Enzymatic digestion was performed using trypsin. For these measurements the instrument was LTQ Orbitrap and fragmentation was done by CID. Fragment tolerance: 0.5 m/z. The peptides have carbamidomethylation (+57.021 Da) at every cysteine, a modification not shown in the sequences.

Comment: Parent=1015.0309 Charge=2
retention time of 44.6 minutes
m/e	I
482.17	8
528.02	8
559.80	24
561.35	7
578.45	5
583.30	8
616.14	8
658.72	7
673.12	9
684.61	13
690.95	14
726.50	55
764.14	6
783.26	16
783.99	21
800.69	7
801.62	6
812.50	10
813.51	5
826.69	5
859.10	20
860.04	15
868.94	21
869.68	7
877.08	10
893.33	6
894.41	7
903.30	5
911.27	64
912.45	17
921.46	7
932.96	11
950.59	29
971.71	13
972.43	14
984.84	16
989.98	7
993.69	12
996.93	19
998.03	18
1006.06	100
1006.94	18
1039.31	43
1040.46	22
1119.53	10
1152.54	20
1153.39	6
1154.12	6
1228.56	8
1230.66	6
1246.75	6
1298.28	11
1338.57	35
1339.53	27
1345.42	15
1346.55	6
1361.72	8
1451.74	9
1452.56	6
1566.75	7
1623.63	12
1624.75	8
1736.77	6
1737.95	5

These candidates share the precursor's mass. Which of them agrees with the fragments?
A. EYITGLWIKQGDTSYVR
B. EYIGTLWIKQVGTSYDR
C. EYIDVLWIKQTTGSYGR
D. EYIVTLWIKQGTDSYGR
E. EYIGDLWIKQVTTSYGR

Result: E, EYIGDLWIKQVTTSYGR. Series b and y, matched ions: 5 for A, 7 for B, 7 for C, 6 for D and 24 for E.

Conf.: 99%
Marked peaks:
482.17	y4
583.30	y5
783.26	y7
911.27	y8
1039.31	y9
1152.54	y10
1338.57	y11
1451.74	y12
726.50	y12^2
1566.75	y13
783.99	y13^2
1623.63	y14
812.50	y14^2
1736.77	y15
868.94	y15^2
950.59	y16^2
690.95	b6
877.08	b7
1246.75	b10
1345.42	b11
893.33	y8-H2O
894.41	y8-NH3
673.12	b6-H2O
859.10	b7-H2O
972.43	b8-H2O
1228.56	b10-H2O
1006.06	precursor-H2O^2
912.45	y8+i
1040.46	y9+i
1153.39	y10+i
1339.53	y11+i
1346.55	b11+i
1452.56	y12+i
1624.75	y14+i
1737.95	y15+i